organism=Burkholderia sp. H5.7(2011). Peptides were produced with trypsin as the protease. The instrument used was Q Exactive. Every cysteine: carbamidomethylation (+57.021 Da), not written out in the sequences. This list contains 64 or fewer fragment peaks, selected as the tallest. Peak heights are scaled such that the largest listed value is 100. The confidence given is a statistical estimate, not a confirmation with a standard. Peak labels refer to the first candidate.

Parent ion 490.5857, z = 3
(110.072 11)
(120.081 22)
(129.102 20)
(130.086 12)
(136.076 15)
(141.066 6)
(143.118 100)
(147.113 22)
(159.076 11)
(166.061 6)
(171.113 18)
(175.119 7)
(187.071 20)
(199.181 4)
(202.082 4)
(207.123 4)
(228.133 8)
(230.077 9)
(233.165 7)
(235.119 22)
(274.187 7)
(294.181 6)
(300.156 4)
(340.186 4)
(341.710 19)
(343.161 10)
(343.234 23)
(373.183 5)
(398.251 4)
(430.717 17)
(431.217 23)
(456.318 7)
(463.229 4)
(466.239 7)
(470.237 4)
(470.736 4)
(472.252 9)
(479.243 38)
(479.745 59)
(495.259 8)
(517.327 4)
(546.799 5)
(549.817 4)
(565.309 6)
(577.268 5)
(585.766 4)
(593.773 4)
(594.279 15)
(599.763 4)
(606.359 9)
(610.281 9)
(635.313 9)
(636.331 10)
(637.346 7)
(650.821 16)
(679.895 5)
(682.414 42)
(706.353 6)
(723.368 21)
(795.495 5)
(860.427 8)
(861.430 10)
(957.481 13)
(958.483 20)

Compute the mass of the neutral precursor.
1468.735 Da, i.e. (m/z − 1.00728) × 3.

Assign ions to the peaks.
147.113 is y1 +K | 294.181 is y2 +F | 495.259 is y4 +NS | 610.281 is y5 +D | 723.368 is y6 +L | 860.427 is y7 +H | 430.717 is y7^2 | 957.481 is y8 +P | 479.243 is y8^2 | 593.773 is y10^2 +ND | 171.113 is b2 +GL | 129.102 is y1-H2O | 130.086 is y1-NH3 | 470.237 is y8-H2O^2 | 143.118 is a2 | 202.082 is internal-NS | 207.123 is internal-PH-CO | 228.133 is internal-IN | 230.077 is internal-ND | 235.119 is internal-PH | 343.161 is internal-IND | 463.229 is internal-DPHL | 110.072 is imm H | 120.081 is imm F | 470.736 is y8-H2O^2 iso1

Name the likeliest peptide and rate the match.
  GLINDPHLDNSFK - confident, 99%
Likely also present: GELPEIPVK/2 at m/z 491.28, with 187.071 is b2 | 300.156 is b3 | 343.234 is y3 | 456.318 is y4 | 682.414 is y6 | 795.495 is y7